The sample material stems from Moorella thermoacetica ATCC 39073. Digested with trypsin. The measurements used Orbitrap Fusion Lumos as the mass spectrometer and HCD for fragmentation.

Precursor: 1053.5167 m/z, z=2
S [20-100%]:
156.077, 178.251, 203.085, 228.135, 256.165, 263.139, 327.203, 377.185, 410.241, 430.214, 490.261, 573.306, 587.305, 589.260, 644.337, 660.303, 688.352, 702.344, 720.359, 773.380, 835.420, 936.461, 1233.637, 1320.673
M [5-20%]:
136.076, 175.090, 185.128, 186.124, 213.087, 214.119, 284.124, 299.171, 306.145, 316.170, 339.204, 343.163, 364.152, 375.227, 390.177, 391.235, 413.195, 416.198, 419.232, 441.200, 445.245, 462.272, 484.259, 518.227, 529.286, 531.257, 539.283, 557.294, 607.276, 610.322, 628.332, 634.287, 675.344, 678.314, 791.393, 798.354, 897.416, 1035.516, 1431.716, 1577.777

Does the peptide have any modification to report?
No modifications to list.

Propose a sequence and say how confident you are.
MAINVEQSPTVTFTPDVEK - high

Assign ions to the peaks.
a2+ = 175.090 | b2+ = 203.085 | AIN internal = 299.171 | b3+ = 316.170 | INV internal = 327.203 | NVE internal = 343.163 | y3+ = 375.227 | b4+ = 430.214 | PDVE internal = 441.200 | b5+ = 529.286 | y5+ = 587.305 | y6+ = 688.352 | y7+ = 835.420 | y8+ = 936.461 | y11+ = 1233.637 | y12+ = 1320.673 | y13-NH3+ = 1431.716 | y14+ = 1577.777

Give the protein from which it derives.
Anti-sigma-W factor RsiW (Moth_0959, Q2RJW5), residues 201 to 219; number of other genes with the same peptide: 2.

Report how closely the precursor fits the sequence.
Expected m/z 1053.5248; deviation -7.7 ppm.

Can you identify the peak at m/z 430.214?
The ion b4+ accounts for m/z 430.214: the first 4 residues (MAIN), charge 1+.

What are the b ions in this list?
b2, b3, b4 and b5.